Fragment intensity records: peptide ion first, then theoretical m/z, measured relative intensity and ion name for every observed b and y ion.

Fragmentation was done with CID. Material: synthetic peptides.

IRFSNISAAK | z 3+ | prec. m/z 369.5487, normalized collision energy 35
145.097|1 = y3²⁺;147.113|3 = y1;188.613|7 = y4²⁺;209.134|1 = b3²⁺;218.150|7 = y2;245.155|8 = y5²⁺;252.650|3 = b4²⁺;270.192|2 = b2;
289.187|39 = y3;302.177|2 = y6²⁺;309.672|13 = b5²⁺;345.693|1 = y7²⁺;376.219|100 = y4;409.730|10 = b7²⁺;417.261|1 = b3;419.227|2 = y8²⁺;
445.248|1 = b8²⁺;480.767|2 = b9²⁺;489.303|14 = y5;497.277|6 = y9²⁺;504.293|3 = b4;603.346|1 = y6;618.336|32 = b5;690.378|1 = y7;
731.420|4 = b6;818.452|1 = b7;837.446|1 = y8;889.489|1 = b8

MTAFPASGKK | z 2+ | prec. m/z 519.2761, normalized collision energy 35
233.095|18 = b2;275.208|3 = y2;294.179|8 = y6²⁺;304.133|16 = b3;332.229|2 = y3;367.713|5 = y7²⁺;403.232|26 = y8²⁺;419.261|4 = y4;
446.223|4 = b9²⁺;451.201|18 = b4;453.756|19 = y9²⁺;490.298|16 = y5;548.254|4 = b5;587.351|100 = y6;619.291|3 = b6;706.323|3 = b7;
734.420|39 = y7;763.344|3 = b8;805.457|69 = y8;891.439|7 = b9;906.504|17 = y9

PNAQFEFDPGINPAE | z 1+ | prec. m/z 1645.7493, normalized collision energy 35
543.277|1 = y5;558.267|2 = b5;600.299|1 = y6;687.310|7 = b6;697.352|100 = y7;812.378|9 = y8;834.378|10 = b7;949.405|76 = b8;
959.447|5 = y9;1046.458|2 = b9;1088.490|3 = y10;1103.479|7 = b10;1216.563|69 = b11;1235.558|4 = y11;1330.606|81 = b12;1363.616|1 = y12;
1427.659|3 = b13;1434.654|2 = y13;1498.696|24 = b14;1548.697|1 = y14

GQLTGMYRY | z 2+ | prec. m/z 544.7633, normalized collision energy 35
182.081|8 = y1;186.087|37 = b2;299.171|31 = b3;316.647|1 = y4²⁺;338.182|17 = y2;345.157|1 = y5²⁺;400.219|35 = b4;452.223|13 = y7²⁺;
454.226|35 = b8²⁺;457.241|6 = b5;501.246|35 = y3;516.253|2 = y8²⁺;588.281|12 = b6;632.286|18 = y4;689.308|79 = y5;751.344|7 = b7;
790.355|100 = y6;903.439|67 = y7;907.445|24 = b8